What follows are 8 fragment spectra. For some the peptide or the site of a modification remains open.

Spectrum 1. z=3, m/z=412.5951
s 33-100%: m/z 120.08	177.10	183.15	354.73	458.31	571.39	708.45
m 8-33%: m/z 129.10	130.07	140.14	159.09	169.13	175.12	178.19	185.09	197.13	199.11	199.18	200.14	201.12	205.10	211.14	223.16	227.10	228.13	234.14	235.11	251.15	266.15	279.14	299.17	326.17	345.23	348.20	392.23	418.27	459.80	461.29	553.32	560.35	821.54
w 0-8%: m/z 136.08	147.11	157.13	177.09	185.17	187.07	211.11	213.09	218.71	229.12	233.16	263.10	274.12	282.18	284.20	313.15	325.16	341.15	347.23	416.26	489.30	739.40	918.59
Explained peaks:
ion	m/z
y1	175.12
y3	345.23
y4	458.31
y5	571.39
y6	708.45
y6²⁺	354.73
y7	821.54
y8	918.59
y8²⁺	459.80
b2	205.10
a2	177.10
int(LP-CO)	183.15
int(LP)	211.14
int(IH-CO)	223.16
int(IH)	251.15
int(LLG)	284.20
int(PIH)	348.20
int(LPIH)	461.29
Imm-F	120.08
Proposed peptide: GFLPIHLLGLR, very strong, 99%

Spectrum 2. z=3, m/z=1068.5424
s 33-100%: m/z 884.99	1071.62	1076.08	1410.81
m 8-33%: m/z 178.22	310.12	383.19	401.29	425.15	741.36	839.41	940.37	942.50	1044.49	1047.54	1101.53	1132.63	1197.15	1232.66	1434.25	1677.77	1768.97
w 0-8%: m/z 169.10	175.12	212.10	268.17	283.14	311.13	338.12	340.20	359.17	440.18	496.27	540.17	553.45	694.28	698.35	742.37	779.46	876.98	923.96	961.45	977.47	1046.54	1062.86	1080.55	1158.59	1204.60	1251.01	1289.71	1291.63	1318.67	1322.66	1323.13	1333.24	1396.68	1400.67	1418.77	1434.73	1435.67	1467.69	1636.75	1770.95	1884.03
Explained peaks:
ion	m/z
y1	175.12
y3	401.29
y9	1071.62
y12	1410.81
y13²⁺	779.46
y15	1768.97
y15²⁺	884.99
y16	1884.03
y16²⁺	942.50
y19²⁺	1076.08
y20²⁺	1132.63
y21²⁺	1197.15
y22²⁺	1232.66
b2	338.12
b3	425.15
b4	540.17
b8	940.37
b13	1435.67
a2	310.12
p-NH3³⁺	1062.86
int(PA)	169.10
int(PN)	212.10
int(PAV)	268.17
int(PNK)	340.20
int(PNF)	359.17
int(PAVD)	383.19
Proposed peptide: C(pam)YSDSLAEIPAVDPNFPNKPPLTFDIIR, moderate, 75% / another sequence or form, very weak, 25%

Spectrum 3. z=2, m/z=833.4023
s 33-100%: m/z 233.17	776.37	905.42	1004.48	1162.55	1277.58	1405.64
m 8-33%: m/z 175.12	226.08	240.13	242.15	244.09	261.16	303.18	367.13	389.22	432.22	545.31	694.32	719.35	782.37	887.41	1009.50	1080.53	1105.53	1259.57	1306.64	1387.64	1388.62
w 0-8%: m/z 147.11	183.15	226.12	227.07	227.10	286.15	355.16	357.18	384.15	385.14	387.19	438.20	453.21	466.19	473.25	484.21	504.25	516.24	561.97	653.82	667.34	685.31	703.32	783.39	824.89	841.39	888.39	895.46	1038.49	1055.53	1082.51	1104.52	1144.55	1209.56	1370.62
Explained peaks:
ion	m/z
y1	175.12
y2	303.18
y3	432.22
y4	545.31
y5	719.35
y6	776.37
y7	905.42
y7²⁺	453.21
y8	1004.48
y9	1105.53
y10	1162.55
y11	1277.58
y12	1405.64
y12²⁺	703.32
b2	261.16
b3	389.22
b4	504.25
y2-NH3	286.15
y7-H2O	887.41
y7-NH3	888.39
y10-H2O	1144.55
y11-H2O	1259.57
y12-H2O	1387.64
y12-NH3	1388.62
y12-H2O²⁺	694.32
a2	233.17
p-NH3²⁺	824.89
int(LQ)	242.15
int(QD)	244.09
int(LQD)	357.18
int(GTVE)	387.19
Proposed peptide: FLQDGTVEGC(pam)LEQR, strong, 90%

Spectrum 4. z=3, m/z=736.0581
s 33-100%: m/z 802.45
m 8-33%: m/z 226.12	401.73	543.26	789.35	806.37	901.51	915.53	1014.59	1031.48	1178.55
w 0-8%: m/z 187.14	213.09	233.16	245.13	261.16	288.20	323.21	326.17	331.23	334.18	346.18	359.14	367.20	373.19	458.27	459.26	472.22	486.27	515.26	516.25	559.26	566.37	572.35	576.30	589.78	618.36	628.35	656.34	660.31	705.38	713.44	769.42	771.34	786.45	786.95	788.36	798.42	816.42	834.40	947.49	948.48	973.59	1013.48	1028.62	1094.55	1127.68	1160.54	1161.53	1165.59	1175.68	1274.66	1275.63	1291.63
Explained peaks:
ion	m/z
y3	331.23
y5	618.36
y7	802.45
y7²⁺	401.73
y8	915.53
y8²⁺	458.27
y9	1028.62
y10	1175.68
b3	334.18
b8	806.37
b10	1031.48
b11	1178.55
b12	1291.63
b7-NH3	660.31
b8-H2O	788.36
b8-NH3	789.35
b11-H2O	1160.54
b11-NH3	1161.53
int(PQ)	226.12
int(FI-CO)	233.16
int(FI)	261.16
int(PQF)	373.19
int(IPSC(pam))	472.22
int(PQFI)	486.27
int(PSC(pam)IA)	543.26
int(PSC(pam)IAI)	656.34
Proposed peptide: LGYAGNTEPQFIIPSC(pam)IAIK, very weak, 35% / another sequence or form, moderate, 65%

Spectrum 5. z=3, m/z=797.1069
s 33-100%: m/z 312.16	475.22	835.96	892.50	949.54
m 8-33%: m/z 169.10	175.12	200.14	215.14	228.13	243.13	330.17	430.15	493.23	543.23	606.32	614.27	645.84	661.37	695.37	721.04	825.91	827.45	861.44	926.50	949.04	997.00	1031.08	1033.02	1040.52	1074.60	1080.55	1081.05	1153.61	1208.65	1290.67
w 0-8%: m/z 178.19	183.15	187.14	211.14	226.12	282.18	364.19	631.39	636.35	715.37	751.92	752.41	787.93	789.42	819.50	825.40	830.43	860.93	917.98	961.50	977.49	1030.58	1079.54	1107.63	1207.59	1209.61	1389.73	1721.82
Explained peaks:
ion	m/z
y1	175.12
y5	661.37
y6	789.42
y7	926.50
y8	1040.52
y9	1153.61
y10	1290.67
y10²⁺	645.84
y11	1389.73
y11²⁺	695.37
y12²⁺	751.92
y14²⁺	835.96
y15²⁺	892.50
y16²⁺	949.04
y17²⁺	1030.58
b2	243.13
b3	330.17
b4	493.23
b5	606.32
y14-NH3²⁺	827.45
b3-H2O	312.16
b4-H2O	475.22
a2	215.14
int(PA)	169.10
int(LP-CO)	183.15
int(IN-CO)	200.14
int(LP)	211.14
int(QP)	226.12
int(IN)	228.13
int(LPA)	282.18
int(LSY)	364.19
int(PAIVHI)	631.39
y16²⁺ iso1	949.54
Proposed peptide: (fo)-TLSYLLPAIVHINHQPFLER, strong, 85% / another sequence or form, very weak, 15%

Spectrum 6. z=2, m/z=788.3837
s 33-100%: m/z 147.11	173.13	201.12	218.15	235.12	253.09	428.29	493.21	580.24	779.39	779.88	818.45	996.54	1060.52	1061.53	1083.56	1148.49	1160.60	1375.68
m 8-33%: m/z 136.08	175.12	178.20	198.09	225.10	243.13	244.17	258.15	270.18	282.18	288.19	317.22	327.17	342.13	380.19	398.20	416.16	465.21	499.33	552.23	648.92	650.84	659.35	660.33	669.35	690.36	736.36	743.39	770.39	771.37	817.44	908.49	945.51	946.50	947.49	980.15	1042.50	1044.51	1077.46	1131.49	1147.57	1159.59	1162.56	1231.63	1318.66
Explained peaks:
ion	m/z
y1	147.11
y2	218.15
y4	428.29
y5	499.33
y7	743.39
y10	996.54
y11	1083.56
y13²⁺	659.35
b4	493.21
b5	580.24
b10	1077.46
b11	1148.49
y2-NH3	201.12
a4	465.21
p-H2O²⁺	779.39
p-NH3²⁺	779.88
int(API)	282.18
Proposed peptide: (fo)-ETPHSPGVEDAPIAK, moderate, 75% / ET(fo)PHSPGVEDAPIAK, very weak, 10% / another sequence or form, very weak, 15%
Localization is not certain.

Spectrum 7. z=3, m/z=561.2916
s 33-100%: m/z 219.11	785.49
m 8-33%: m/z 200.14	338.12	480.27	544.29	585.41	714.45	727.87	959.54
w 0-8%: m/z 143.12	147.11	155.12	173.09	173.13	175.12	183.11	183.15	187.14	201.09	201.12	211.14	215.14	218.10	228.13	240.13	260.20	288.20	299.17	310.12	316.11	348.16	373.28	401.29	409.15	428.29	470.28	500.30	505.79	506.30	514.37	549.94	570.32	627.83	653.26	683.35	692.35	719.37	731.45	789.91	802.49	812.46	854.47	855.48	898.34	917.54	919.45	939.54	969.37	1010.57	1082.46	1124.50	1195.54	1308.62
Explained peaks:
ion	m/z
y1	147.11
y2	260.20
y3	373.28
y3²⁺	187.14
y6	731.45
y7	802.49
y8	939.54
y8²⁺	470.28
y9²⁺	505.79
y10²⁺	570.32
y11²⁺	627.83
y12²⁺	692.35
y13²⁺	727.87
b2	228.13
b3	299.17
y12-H2O²⁺	683.35
a2	200.14
int(AED)	316.11
y9²⁺ iso1	506.30
Proposed peptide: NLAEDEAHAC(pam)AILIK, moderate, 70% / another sequence or form, very weak, 30%

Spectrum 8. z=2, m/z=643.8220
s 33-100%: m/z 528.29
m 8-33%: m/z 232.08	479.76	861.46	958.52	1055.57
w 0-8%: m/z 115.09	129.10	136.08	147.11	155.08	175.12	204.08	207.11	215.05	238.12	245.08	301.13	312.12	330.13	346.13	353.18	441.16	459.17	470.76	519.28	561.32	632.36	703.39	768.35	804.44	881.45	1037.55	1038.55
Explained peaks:
ion	m/z
y1	175.12
y4	561.32
y5	632.36
y6	703.39
y7	804.44
y8	861.46
y9	958.52
y9²⁺	479.76
y10	1055.57
y10²⁺	528.29
b2	232.08
y9-H2O²⁺	470.76
y10-H2O	1037.55
y10-NH3	1038.55
y10-H2O²⁺	519.28
a2	204.08
a3	301.13
int(PG)	155.08
int(PPGT)	353.18
Proposed peptide: AC(cam)PPGTAAC(pam)LVR, moderate, 70% / another sequence or form, very weak, 30%

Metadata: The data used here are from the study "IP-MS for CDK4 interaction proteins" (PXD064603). Material from Homo sapiens was analysed. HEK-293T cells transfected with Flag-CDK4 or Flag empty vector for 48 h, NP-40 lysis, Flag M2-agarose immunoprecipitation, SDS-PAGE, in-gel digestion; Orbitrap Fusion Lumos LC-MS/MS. Recorded for this sample: strain: HEK-293T; material: cells; genotype: Flag-CDK4 overexpression; treatment: anti-Flag immunoprecipitation; time: 48 h after transfection; extract: Flag M2-agarose pull-down, SDS-PAGE. Protein cleavage by trypsin. Fragmentation: HCD; instrument: Orbitrap Fusion Lumos.